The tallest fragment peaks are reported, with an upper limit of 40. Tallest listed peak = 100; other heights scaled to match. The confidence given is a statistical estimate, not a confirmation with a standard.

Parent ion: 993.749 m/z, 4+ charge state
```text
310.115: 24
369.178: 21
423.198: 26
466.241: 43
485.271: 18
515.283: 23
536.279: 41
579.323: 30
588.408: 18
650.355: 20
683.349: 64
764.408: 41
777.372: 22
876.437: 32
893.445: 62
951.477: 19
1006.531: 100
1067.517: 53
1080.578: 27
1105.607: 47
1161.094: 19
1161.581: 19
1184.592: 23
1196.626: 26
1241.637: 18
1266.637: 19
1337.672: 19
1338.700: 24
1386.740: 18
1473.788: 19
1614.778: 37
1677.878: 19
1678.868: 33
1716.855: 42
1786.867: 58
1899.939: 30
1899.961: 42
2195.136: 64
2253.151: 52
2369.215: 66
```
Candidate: VTGVQYEVNGESQTLDGPVVLATGGYAADFTEDSLLKK
P(correct): 0.90
Alternative assignments: none
Mods: none
Molecular formula: C175H275N43O62
Calculated mass: 3970.9688 Da
Matched intensity: 26%
Bond coverage: 11 of 37
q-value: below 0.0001
Residues whose order the peaks leave open: V1-Q5, Y6-E7, N9-G17, P18-V20, A22-T23, G24-Y26, A28-D29, F30-D33, S34-K38
What each peak is:
```text
310.115: 24 = ?
369.178: 21 = ?
423.198: 26 = ?
466.241: 43 = ?
485.271: 18 = b5
515.283: 23 = ?
536.279: 41 = ?
579.323: 30 = ?
588.408: 18 = y5
650.355: 20 = ?
683.349: 64 = ?
764.408: 41 = ?
777.372: 22 = b7
876.437: 32 = b8
893.445: 62 = ?
951.477: 19 = ?
1006.531: 100 = ?
1067.517: 53 = ?
1080.578: 27 = y9
1105.607: 47 = ?
1161.094: 19 = ?
1161.581: 19 = ?
1184.592: 23 = ?
1196.626: 26 = ?
1241.637: 18 = ?
1266.637: 19 = y11
1337.672: 19 = y12
1338.700: 24 = ?
1386.740: 18 = ?
1473.788: 19 = ?
1614.778: 37 = y15
1677.878: 19 = ?
1678.868: 33 = ?
1716.855: 42 = ?
1786.867: 58 = y17
1899.939: 30 = ?
1899.961: 42 = y18
2195.136: 64 = y21
2253.151: 52 = ?
2369.215: 66 = ?
```

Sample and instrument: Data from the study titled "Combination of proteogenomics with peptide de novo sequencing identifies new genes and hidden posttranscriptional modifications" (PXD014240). Species sampled: Sordaria macrospora. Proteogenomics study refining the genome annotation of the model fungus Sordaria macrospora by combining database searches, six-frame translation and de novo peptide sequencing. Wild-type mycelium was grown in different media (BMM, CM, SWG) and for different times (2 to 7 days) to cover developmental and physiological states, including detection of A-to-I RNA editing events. Sample details: strain: R19027 (wild type); genotype: wild type; genome: PRJNA391581; material: mycelium; time: 7 days; medium: BMM liquid medium; method: trypsin digestion, pH 8. Cleavage enzyme: trypsin.